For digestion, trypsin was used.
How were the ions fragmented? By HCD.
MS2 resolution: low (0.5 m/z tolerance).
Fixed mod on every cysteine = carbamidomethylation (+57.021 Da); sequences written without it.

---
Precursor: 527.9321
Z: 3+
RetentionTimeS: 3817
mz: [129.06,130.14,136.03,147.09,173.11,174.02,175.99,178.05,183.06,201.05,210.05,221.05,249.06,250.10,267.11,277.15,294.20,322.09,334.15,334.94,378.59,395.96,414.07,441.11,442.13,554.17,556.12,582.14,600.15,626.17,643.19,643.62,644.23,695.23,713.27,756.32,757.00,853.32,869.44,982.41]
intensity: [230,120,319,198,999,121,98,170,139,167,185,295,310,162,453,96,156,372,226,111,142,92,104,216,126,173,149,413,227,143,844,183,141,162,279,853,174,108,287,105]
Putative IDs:
* EHFADLLLSN(-nh3)HFR - 55%
Observed mass: 1580.774 Da
Assigned peaks: 249.06 (b(2)-H2O); 267.11 (b(2)); 322.09 (y(2)); 378.59 (y(6)^2); 414.07 (b(3) or b(7)^2); 441.11 (y(3)-H2O); 556.12 (y(4)); 582.14 (b(5)-H2O); 600.15 (b(5)); 626.17 (y(5)-NH3); 643.19 (y(5)); 695.23 (b(6)-H2O or b(12)-H2O^2); 713.27 (b(6)); 756.32 (y(6)); 869.44 (y(7)); 982.41 (y(8))